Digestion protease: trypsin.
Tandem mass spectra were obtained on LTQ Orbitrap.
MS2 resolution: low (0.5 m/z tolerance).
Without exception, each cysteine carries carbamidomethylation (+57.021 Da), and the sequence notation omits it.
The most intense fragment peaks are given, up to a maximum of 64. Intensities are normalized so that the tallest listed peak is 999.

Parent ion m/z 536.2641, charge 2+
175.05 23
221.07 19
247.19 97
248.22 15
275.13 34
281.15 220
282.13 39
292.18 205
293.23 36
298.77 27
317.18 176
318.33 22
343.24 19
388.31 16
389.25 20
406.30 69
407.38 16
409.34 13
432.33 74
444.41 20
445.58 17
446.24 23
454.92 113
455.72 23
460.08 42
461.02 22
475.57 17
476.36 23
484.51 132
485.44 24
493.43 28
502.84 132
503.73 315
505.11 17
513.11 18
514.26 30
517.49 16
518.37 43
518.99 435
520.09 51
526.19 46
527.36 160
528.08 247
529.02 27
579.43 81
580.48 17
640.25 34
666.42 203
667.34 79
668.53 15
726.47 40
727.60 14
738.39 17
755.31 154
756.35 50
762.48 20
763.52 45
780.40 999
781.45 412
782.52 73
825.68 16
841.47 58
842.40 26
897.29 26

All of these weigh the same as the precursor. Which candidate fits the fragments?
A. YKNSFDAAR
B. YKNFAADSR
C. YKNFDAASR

A = YKNSFDAAR.

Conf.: high
Ions assigned: [(175.05, "y(1)"), (317.18, "y(3)"), (432.33, "y(4)"), (579.43, "y(5)"), (666.42, "y(6)"), (780.40, "y(7)"), (454.92, "y(8)++"), (292.18, "b(2)"), (406.30, "b(3)"), (493.43, "b(4)"), (247.19, "b(4)++"), (640.25, "b(5)"), (755.31, "b(6)"), (281.15, "y(5)-H2O++"), (275.13, "b(2)-NH3"), (476.36, "b(4)-NH3"), (527.36, "prec-H2O++"), (528.08, "prec-NH3++"), (407.38, "b(3) isotope"), (580.48, "y(5) isotope"), (667.34, "y(6) isotope"), (756.35, "b(6) isotope"), (781.45, "y(7) isotope")]